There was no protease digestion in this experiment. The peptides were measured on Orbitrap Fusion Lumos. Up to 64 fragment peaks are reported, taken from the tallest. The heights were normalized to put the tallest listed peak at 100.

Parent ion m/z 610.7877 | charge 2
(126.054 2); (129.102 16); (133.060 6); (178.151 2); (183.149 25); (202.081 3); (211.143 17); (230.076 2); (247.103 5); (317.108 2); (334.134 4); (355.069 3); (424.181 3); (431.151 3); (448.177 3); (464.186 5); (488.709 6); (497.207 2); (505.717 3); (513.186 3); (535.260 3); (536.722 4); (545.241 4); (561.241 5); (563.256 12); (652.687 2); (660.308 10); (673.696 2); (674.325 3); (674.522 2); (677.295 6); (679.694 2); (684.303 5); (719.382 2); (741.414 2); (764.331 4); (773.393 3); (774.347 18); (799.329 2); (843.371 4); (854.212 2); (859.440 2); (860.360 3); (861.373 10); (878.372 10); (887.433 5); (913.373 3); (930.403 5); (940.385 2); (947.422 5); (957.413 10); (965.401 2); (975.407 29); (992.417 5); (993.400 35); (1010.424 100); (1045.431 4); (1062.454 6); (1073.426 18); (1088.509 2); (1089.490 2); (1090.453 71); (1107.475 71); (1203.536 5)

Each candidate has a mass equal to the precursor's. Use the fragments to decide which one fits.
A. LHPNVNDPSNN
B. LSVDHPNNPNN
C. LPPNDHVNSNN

Option: C; peptide: LPPNDHVNSNN.

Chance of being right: 99%
Annotated peaks: y_1+ 133.06 | a_2+ 183.15 | int(NS) 202.08 | b_2+ 211.14 | y_2-NH3+ 230.08 | y_2+ 247.10 | y_3-NH3+ 317.11 | y_3+ 334.13 | int(PPND) 424.18 | y_4-NH3+ 431.15 | y_4+ 448.18 | int(PNDH) 464.19 | y_9-NH3++ 497.21 | y_9++ 505.72 | y_10-H2O++ 545.24 | int(PPNDH) 561.24 | int(PNDHV) 563.26 | int(PPNDHV) 660.31 | b_6+ 674.33 | int(PNDHVN) 677.30 | y_6+ 684.30 | b_7+ 773.39 | y_7+ 799.33 | a_8+ 859.44 | b_8+ 887.43 | y_8+ 913.37 | y_9-H2O+ 992.42 | y_9-NH3+ 993.40 | y_9+ 1010.42 | b_10+ 1088.51 | y_10-NH3+ 1090.45 | y_10+ 1107.48